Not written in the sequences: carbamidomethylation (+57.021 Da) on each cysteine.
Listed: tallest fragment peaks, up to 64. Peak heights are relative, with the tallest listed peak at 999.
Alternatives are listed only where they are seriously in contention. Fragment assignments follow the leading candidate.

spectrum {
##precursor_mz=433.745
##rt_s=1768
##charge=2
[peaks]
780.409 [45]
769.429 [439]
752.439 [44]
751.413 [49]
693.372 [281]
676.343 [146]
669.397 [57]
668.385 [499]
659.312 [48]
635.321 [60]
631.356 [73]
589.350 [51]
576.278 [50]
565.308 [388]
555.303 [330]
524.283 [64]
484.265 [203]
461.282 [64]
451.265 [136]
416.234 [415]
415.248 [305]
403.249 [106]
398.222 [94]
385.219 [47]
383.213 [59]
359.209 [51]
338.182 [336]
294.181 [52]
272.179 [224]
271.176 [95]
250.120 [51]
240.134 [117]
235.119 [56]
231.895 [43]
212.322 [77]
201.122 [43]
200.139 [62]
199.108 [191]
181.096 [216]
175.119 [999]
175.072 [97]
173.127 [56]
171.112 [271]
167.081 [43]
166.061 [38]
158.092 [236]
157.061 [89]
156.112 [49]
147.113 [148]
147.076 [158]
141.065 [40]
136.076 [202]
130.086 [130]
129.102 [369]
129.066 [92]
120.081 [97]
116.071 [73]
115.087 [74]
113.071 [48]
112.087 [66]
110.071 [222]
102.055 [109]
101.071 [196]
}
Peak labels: 175.119 y1, 383.213 y3, 484.265 y4, 668.385 y6, 769.429 y7, 385.219 y7++, 199.108 b2, 158.092 y1-NH3, 751.413 y7-H2O, 181.096 b2-H2O, 294.181 b3-H2O, 171.112 a2, 110.071 imm H, 112.087 imm R-NH3
Best candidate: PTLATAHR (prob. 99%)
Mods: none; Calculated monoisotopic mass: 865.4770 Da; Share of listed intensity explained: 37%; From protein: Large neutral amino acids transporter small subunit 4 (Slc43a2, Q8CGA3); Position in protein: 3-10; Neutral mass: 865.475 Da; Specificity: one end was not made by the enzyme; Order not fixed by the main ion series: L3-A4, A6-H7

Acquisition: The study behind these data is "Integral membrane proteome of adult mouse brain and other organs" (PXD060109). This sample is of Mus musculus origin. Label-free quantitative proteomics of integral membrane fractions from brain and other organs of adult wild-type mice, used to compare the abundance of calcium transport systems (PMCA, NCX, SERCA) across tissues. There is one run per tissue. Experimental condition: genotype: wild type; material: intestine; extract: integral membrane fraction (carbonate-extracted); time: adult. The enzyme used for digestion was trypsin.